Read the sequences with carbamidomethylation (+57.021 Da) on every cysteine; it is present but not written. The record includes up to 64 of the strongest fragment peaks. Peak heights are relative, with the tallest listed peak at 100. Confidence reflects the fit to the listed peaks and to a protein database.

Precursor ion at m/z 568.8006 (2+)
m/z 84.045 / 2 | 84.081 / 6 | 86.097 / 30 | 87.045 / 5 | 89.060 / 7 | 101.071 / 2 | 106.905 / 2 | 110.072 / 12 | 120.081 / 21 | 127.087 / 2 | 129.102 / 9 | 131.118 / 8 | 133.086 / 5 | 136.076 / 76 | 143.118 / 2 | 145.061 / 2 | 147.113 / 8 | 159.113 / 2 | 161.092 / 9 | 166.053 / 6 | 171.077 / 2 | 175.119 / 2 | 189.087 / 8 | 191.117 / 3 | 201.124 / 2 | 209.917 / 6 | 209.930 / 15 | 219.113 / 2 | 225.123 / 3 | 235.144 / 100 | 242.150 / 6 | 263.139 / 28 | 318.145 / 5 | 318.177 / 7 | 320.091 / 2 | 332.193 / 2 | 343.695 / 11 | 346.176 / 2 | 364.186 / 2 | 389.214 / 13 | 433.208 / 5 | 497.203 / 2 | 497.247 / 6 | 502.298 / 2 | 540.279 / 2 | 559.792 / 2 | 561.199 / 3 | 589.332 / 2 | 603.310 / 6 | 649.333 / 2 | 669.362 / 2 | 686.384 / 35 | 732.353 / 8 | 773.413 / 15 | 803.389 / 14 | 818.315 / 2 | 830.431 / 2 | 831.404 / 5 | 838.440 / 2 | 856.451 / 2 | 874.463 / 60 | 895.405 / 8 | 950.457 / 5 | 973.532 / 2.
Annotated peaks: 147.113 -> y1; 318.177 -> y3; 389.214 -> y4; 502.298 -> y5; 589.332 -> y6; 686.384 -> y7; 343.695 -> y7^2; 773.413 -> y8; 874.463 -> y9; 973.532 -> y10; 263.139 -> b2; 364.186 -> b3; 129.102 -> y1-H2O; 669.362 -> y7-NH3; 856.451 -> y9-H2O; 346.176 -> b3-H2O; 433.208 -> b4-H2O; 235.144 -> a2; 559.792 -> parent-H2O^2; 201.124 -> internal VT; 242.150 -> internal IAG; 540.279 -> internal PSIAGN; 84.081 -> imm(K-NH3); 86.097 -> imm(L/I); 136.076 -> imm(Y)
First choice: YVTSPSIAGNK, probability 99%
Elemental formula: C50H81N13O17; Precursor error: -0.6 ppm; Cleavages seen: 9 of 10; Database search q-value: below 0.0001; From protein: Thiol:disulfide interchange protein (H16_A0161, Q0KFA8); Species: Cupriavidus necator; Precursor neutral mass: 1135.587 Da; Order taken from the database: G9-N10
Looks chimeric with: TSFAEGVDNAK (2+), giving 189.087 -> b2; 332.193 -> y3; 603.310 -> y6; 732.353 -> y7; 803.389 -> y8; 950.457 -> y9

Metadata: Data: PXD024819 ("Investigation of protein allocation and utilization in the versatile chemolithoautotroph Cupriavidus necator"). Sample species: Cupriavidus necator H16. Recorded for this sample: strain: H16 (DSM 428); genome: GCA_000009285.2; material: whole cells; setting: chemostat steady state; medium: minimal medium, ammonium limitation (fructose carbon source); dilution rate: 0.20 per hour. The enzyme used for digestion was trypsin. Fragmentation by HCD; spectra measured on Q Exactive HF.